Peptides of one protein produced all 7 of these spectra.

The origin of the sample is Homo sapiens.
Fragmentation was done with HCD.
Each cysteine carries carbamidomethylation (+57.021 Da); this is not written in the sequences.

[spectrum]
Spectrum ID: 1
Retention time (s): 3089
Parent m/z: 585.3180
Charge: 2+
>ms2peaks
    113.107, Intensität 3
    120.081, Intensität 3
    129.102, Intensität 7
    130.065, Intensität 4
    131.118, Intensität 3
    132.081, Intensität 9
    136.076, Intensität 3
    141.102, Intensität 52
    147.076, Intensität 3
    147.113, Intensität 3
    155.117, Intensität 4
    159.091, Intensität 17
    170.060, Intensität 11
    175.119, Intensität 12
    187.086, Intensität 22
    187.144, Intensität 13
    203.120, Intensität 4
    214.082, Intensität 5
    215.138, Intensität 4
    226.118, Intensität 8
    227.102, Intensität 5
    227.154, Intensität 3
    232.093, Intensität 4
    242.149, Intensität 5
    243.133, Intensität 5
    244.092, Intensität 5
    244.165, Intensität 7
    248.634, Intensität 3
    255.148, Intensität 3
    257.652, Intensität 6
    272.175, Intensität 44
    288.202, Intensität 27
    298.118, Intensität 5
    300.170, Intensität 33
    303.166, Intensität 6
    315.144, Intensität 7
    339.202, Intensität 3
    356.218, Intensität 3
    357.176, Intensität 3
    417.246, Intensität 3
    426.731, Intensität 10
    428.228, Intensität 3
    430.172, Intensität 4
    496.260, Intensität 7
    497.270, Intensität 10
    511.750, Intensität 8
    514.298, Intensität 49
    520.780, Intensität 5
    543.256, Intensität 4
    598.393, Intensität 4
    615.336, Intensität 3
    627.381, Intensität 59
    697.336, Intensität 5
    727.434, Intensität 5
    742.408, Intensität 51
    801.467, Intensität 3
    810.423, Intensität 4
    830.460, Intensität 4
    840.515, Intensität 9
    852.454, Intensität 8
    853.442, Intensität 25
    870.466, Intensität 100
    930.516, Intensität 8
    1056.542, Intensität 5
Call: LWQDLPEIR - 0.99
Peak annotations: 159.091 [immonium W], 175.119 [y1], 215.138 [int. EI-CO], 227.102 [int. PE], 243.133 [int. EI], 244.092 [int. QD], 257.652 [y4++], 272.175 [a2], 288.202 [y2], 300.170 [b2], 315.144 [int. WQ], 357.176 [int. QDL], 417.246 [y3], 426.731 [y7-H2O++], 428.228 [b3], 430.172 [int. WQD], 497.270 [y4-NH3], 514.298 [y4], 543.256 [b4], 627.381 [y5], 742.408 [y6], 852.454 [y7-H2O], 853.442 [y7-NH3], 870.466 [y7], 1056.542 [y8]

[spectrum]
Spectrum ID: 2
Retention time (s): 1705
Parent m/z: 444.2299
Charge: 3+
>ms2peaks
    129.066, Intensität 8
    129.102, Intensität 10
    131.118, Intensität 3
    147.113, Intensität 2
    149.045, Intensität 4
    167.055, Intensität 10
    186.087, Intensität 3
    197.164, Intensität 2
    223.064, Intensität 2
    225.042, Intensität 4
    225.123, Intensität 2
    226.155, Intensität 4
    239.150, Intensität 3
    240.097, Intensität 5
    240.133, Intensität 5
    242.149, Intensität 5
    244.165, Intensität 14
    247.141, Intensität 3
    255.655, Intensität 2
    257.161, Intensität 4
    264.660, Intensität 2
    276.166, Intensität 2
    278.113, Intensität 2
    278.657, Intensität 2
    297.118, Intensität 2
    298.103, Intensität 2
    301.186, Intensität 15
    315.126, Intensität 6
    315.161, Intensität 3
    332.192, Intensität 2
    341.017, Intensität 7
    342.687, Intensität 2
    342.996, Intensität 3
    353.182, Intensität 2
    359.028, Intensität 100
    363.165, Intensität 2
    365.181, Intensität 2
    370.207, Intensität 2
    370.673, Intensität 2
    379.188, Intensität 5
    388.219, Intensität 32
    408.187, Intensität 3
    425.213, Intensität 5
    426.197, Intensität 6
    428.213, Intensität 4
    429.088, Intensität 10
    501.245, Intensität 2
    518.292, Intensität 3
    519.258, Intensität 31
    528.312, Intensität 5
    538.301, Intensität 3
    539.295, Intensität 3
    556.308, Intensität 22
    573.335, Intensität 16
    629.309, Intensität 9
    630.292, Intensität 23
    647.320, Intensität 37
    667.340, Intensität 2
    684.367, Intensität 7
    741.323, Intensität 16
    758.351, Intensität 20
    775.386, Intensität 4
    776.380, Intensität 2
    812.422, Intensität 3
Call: KQGELQQMSGPK - 0.99
Peak annotations: 129.102 [y1-H2O], 147.113 [y1], 186.087 [int. QG], 226.155 [y2-H2O], 239.150 [b2-H2O], 240.133 [b2-NH3], 242.149 [int. LQ], 244.165 [y2], 257.161 [b2], 278.657 [b5++], 301.186 [y3], 315.161 [y6-H2O++], 342.687 [b6++], 370.207 [y4-H2O], 379.188 [y7-H2O++], 388.219 [y4], 425.213 [b4-H2O], 426.197 [b4-NH3], 428.213 [int. QGEL], 501.245 [y5-H2O], 519.258 [y5], 528.312 [a5], 538.301 [b5-H2O], 556.308 [b5], 629.309 [y6-H2O], 630.292 [y6-NH3], 647.320 [y6], 667.340 [b6-NH3], 684.367 [b6], 758.351 [y7-NH3], 812.422 [b7]

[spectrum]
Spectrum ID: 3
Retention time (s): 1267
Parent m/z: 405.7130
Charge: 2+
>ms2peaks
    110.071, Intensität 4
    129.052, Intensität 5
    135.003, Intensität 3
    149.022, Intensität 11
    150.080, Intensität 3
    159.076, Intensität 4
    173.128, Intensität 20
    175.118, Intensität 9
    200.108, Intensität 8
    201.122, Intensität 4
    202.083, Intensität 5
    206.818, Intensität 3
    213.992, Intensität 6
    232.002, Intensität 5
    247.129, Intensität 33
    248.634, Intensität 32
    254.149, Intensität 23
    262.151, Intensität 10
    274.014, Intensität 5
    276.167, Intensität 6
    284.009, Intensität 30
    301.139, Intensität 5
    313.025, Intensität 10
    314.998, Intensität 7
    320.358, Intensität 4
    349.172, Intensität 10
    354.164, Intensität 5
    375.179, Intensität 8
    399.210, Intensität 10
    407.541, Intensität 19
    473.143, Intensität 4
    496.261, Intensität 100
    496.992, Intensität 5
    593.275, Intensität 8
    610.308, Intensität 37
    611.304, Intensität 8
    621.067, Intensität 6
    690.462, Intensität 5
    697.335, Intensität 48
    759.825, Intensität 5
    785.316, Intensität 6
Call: LSNPHSR - 0.99
Peak annotations: 110.071 [immonium H], 173.128 [a2], 175.118 [y1], 201.122 [b2], 202.083 [int. SN], 248.634 [y4++], 262.151 [y2], 349.172 [y6++], 399.210 [y3], 496.261 [y4], 593.275 [y5-NH3], 610.308 [y5], 697.335 [y6]

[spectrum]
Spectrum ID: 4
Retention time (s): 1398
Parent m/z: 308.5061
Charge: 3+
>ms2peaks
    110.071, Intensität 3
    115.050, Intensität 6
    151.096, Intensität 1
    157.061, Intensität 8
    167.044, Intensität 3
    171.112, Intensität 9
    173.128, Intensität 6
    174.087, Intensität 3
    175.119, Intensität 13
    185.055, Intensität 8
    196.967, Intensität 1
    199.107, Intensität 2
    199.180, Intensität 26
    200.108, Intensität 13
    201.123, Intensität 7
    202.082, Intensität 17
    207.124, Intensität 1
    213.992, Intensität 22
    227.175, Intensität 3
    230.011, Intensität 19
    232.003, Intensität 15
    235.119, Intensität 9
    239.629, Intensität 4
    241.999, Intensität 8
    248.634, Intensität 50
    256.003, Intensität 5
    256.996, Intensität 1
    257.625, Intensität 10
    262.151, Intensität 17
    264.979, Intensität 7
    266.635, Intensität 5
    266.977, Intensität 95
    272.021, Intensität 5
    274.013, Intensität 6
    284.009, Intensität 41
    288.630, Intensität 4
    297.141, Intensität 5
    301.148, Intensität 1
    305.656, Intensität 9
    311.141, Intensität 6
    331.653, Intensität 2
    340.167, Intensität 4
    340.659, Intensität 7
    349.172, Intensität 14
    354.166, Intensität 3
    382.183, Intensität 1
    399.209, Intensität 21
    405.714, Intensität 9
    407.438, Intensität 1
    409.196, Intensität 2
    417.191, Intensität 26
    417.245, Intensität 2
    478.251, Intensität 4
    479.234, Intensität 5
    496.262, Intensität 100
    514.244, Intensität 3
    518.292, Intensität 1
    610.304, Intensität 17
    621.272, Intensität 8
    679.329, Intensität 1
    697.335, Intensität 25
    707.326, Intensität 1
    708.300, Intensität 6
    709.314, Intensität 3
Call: LLSNPHSR - 0.99
Peak annotations: 110.071 [immonium H], 173.128 [int. LS-CO], 174.087 [int. SN-CO], 175.119 [y1], 199.180 [a2], 200.108 [y3++], 201.123 [int. LS], 202.082 [int. SN], 207.124 [int. PH-CO], 227.175 [b2], 235.119 [int. PH], 239.629 [y4-H2O++], 248.634 [y4++], 262.151 [y2], 297.141 [y5-NH3++], 305.656 [y5++], 340.167 [y6-H2O++], 340.659 [y6-NH3++], 349.172 [y6++], 382.183 [y3-NH3], 399.209 [y3], 405.714 [y7++], 478.251 [y4-H2O], 479.234 [y4-NH3], 496.262 [y4], 610.304 [y5], 679.329 [y6-H2O], 697.335 [y6]

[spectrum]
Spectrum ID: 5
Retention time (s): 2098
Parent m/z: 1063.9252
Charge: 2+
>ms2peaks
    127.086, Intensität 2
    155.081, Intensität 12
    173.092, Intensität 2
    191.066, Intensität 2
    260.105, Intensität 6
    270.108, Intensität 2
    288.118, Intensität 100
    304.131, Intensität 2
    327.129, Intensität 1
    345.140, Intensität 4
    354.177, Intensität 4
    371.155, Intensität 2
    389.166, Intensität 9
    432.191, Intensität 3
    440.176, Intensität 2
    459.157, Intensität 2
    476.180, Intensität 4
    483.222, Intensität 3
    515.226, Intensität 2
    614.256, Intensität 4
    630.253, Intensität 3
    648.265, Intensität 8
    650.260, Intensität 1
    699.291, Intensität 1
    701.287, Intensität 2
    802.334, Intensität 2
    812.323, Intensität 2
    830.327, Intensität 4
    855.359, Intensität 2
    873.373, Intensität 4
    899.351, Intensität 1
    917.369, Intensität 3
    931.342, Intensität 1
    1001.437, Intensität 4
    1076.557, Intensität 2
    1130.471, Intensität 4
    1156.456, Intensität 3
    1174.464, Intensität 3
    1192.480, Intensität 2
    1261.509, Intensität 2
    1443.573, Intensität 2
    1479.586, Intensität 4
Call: TAMQTDPGAQEMSESSSTPGN[Deamidated] - 0.99
Peak annotations: 155.081 [b2-H2O], 173.092 [b2], 191.066 [y2], 260.105 [int. MQ], 270.108 [y3-H2O], 288.118 [y3], 304.131 [b3], 327.129 [int. QTD-H2O], 345.140 [int. QTD], 354.177 [int. PGAQ], 371.155 [y4-H2O], 389.166 [y4], 432.191 [b4], 476.180 [int. MQTD], 483.222 [int. PGAQE], 515.226 [b5-H2O], 614.256 [int. PGAQEM], 630.253 [b6-H2O], 648.265 [b6], 650.260 [y7], 802.334 [b8], 855.359 [b9-H2O], 873.373 [b9], 1001.437 [b10], 1130.471 [b11], 1261.509 [b12], 1479.586 [y15]

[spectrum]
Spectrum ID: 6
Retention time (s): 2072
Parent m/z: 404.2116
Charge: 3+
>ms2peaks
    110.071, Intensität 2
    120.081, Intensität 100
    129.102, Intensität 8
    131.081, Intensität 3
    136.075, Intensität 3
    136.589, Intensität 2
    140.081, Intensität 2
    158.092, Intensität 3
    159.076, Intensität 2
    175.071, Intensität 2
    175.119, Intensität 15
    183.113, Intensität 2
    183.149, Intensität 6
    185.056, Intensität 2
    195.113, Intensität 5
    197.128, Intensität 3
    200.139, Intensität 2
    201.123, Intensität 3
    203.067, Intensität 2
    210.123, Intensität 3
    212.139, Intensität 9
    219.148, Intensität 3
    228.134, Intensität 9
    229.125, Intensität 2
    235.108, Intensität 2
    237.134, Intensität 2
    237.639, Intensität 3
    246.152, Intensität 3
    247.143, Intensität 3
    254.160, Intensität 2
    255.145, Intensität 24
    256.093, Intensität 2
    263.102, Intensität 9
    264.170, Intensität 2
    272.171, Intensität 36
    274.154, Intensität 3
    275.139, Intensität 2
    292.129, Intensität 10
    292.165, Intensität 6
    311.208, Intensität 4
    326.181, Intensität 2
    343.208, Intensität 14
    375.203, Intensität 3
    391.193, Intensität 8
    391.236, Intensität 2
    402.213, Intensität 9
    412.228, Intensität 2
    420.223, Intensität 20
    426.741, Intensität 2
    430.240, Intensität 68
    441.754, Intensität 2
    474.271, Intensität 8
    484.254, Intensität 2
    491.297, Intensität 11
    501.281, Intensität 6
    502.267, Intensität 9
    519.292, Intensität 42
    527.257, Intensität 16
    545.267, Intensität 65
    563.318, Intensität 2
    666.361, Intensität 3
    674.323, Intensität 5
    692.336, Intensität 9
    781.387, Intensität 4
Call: KYQVFDSAPR - 0.99
Peak annotations: 120.081 [immonium F], 131.081 [int. SA-CO], 136.075 [immonium Y], 136.589 [y2++], 158.092 [y1-NH3], 159.076 [int. SA], 175.071 [int. DS-CO], 175.119 [y1], 185.056 [int. DS-H2O], 200.139 [int. QV-CO], 203.067 [int. DS], 219.148 [int. VF-CO], 228.134 [int. QV], 235.108 [int. FD-CO], 247.143 [int. VF], 254.160 [y2-H2O], 255.145 [y2-NH3], 263.102 [int. FD], 264.170 [a2], 272.171 [y2], 274.154 [b2-H2O], 275.139 [b2-NH3], 292.129 [int. YQ], 292.165 [b2], 326.181 [y3-NH3], 343.208 [y3], 375.203 [int. QVF], 391.193 [b6++], 402.213 [b3-H2O], 412.228 [y4-H2O], 420.223 [b3], 430.240 [y4], 491.297 [a4], 501.281 [b4-H2O], 502.267 [b4-NH3], 519.292 [b4], 527.257 [y5-H2O], 545.267 [y5], 666.361 [b5], 674.323 [y6-H2O], 692.336 [y6], 781.387 [b6]

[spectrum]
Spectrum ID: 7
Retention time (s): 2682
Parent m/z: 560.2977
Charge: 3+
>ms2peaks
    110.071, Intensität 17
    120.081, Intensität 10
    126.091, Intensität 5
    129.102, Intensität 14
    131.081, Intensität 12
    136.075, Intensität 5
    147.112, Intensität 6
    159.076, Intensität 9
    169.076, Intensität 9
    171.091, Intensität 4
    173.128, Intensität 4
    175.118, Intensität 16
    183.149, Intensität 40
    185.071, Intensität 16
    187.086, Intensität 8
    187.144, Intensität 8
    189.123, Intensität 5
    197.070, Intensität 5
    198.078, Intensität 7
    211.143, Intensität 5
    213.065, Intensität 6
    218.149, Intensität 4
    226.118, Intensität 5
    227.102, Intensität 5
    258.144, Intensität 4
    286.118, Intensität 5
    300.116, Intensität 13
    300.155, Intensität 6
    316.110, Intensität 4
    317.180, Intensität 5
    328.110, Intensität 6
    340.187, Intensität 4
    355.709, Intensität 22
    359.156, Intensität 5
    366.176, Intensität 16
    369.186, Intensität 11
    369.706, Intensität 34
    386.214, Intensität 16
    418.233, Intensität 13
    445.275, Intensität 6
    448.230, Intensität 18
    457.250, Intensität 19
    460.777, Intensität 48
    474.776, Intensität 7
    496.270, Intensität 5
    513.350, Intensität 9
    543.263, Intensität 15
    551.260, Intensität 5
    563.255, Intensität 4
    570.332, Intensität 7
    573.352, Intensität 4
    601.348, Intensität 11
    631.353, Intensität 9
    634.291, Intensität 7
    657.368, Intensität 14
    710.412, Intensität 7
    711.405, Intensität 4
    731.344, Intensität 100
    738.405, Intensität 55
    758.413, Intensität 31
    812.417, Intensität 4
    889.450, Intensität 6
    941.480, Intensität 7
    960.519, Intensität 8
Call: ALRM[Oxidation]IHPIPADSWR - 0.99
Peak annotations: 110.071 [immonium H], 175.118 [y1], 366.176 [y6++], 369.706 [b6++], 418.233 [b7++], 448.230 [y3], 474.776 [b8++], 563.255 [y4], 573.352 [a5], 601.348 [b5], 634.291 [y5], 710.412 [a6], 731.344 [y6], 738.405 [b6], 941.480 [y8]

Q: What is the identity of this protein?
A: Ephexin-1 (NGEF, Q8N5V2).

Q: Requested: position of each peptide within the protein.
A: TAMQTDPGAQEMSESSSTPGN (116-136), ALRMIHPIPADSWR (156-169), LLSNPHSR (241-248), LSNPHSR (242-248), LWQDLPEIR (251-259), KQGELQQMSGPK (492-503), KYQVFDSAPR (536-545).

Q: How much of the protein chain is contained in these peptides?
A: In residues: 74 of 710, or 10%.